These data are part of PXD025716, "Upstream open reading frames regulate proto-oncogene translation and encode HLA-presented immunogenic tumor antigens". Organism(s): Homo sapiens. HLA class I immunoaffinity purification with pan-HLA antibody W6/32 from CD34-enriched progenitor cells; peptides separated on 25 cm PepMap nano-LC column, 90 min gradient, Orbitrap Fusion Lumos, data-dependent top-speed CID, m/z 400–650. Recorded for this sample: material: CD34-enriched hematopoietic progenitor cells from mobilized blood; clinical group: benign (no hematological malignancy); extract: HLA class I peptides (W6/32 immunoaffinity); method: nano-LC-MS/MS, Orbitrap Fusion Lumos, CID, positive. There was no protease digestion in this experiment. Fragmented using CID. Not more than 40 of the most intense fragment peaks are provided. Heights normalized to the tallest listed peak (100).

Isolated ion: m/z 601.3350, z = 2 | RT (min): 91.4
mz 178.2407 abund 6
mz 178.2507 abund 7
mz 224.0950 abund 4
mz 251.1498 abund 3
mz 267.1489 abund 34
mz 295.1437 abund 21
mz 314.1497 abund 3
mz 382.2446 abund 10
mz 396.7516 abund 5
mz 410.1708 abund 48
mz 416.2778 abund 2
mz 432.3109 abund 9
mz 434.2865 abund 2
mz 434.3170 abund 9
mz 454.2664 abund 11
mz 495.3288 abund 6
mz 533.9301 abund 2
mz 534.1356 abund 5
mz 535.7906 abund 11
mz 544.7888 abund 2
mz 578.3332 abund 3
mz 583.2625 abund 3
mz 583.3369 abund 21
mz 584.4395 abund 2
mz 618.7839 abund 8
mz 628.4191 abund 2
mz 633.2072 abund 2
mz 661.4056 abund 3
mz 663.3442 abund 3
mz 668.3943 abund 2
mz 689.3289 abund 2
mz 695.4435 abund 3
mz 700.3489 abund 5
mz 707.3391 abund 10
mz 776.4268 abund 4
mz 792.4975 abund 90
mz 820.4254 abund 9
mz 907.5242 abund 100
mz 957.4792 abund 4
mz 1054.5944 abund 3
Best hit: FFDPSLLHLL
Confidence: 99%
Not ruled out: nothing close
Molecular formula: C60H88N12O14; Calculated monoisotopic mass: 1200.6543 Da; Bonds covered: 8 of 9; From protein: GPI-anchor transamidase component PIGS (PIGS, Q96S52)
Peak assignments:
mz 178.2407 abund 6 none
mz 178.2507 abund 7 none
mz 224.0950 abund 4 none
mz 251.1498 abund 3 int LH
mz 267.1489 abund 34 a2
mz 295.1437 abund 21 b2
mz 314.1497 abund 3 none
mz 382.2446 abund 10 y3
mz 396.7516 abund 5 y7²⁺
mz 410.1708 abund 48 b3
mz 416.2778 abund 2 none
mz 432.3109 abund 9 none
mz 434.2865 abund 2 none
mz 434.3170 abund 9 none
mz 454.2664 abund 11 y8²⁺
mz 495.3288 abund 6 y4
mz 533.9301 abund 2 none
mz 534.1356 abund 5 none
mz 535.7906 abund 11 b9²⁺
mz 544.7888 abund 2 none
mz 578.3332 abund 3 none
mz 583.2625 abund 3 none
mz 583.3369 abund 21 none
mz 584.4395 abund 2 none
mz 618.7839 abund 8 none
mz 628.4191 abund 2 none
mz 633.2072 abund 2 none
mz 661.4056 abund 3 int PSLLHL
mz 663.3442 abund 3 none
mz 668.3943 abund 2 none
mz 689.3289 abund 2 b6-H2O
mz 695.4435 abund 3 y6
mz 700.3489 abund 5 none
mz 707.3391 abund 10 b6
mz 776.4268 abund 4 none
mz 792.4975 abund 90 y7
mz 820.4254 abund 9 b7
mz 907.5242 abund 100 y8
mz 957.4792 abund 4 b8
mz 1054.5944 abund 3 y9